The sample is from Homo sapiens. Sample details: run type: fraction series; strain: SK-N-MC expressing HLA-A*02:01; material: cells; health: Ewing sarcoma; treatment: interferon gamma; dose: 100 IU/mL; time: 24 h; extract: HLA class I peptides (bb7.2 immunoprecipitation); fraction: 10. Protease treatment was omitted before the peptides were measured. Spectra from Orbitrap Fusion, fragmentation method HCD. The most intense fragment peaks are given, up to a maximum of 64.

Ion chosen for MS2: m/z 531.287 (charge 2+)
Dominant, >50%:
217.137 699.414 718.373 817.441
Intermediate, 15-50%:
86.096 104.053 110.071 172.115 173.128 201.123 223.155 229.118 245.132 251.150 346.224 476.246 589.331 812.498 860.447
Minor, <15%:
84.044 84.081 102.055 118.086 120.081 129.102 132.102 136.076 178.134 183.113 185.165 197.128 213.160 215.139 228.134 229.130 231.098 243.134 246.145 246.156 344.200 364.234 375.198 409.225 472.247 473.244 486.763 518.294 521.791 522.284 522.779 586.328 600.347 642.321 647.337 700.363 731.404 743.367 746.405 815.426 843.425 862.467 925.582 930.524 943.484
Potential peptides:
1. MLVEITERA [firm]
Calculated monoisotopic mass: 1060.5587 Da
Protein match: tRNA N6-adenosine threonylcarbamoyltransferase (OSGEP, Q9NPF4)
Residues: 240-248
Taxon: Homo sapiens
Stretches of unproven order: none
What each peak is: 84.04 is imm. E-H2O | 86.10 is imm. L/I | 102.06 is imm. E | 104.05 is imm. M | 185.17 is internal LV-CO | 197.13 is internal IT-H2O | 201.12 is internal VE-CO | 213.16 is internal LV | 215.14 is internal IT | 217.14 is a(2) | 229.12 is internal VE | 229.13 is y(2)-NH3 | 231.10 is internal TE | 243.13 is internal EI | 245.13 is b(2) | 246.16 is y(2) | 344.20 is b(3) | 375.20 is y(3) | 409.23 is y(7)²⁺ | 473.24 is b(4) | 476.25 is y(4) | 486.76 is b(8)²⁺ | 522.28 is parent-H2O²⁺ | 522.78 is parent-NH3²⁺ | 586.33 is b(5) | 589.33 is y(5) | 700.36 is y(6)-H2O | 718.37 is y(6) | 817.44 is y(7) | 930.52 is y(8)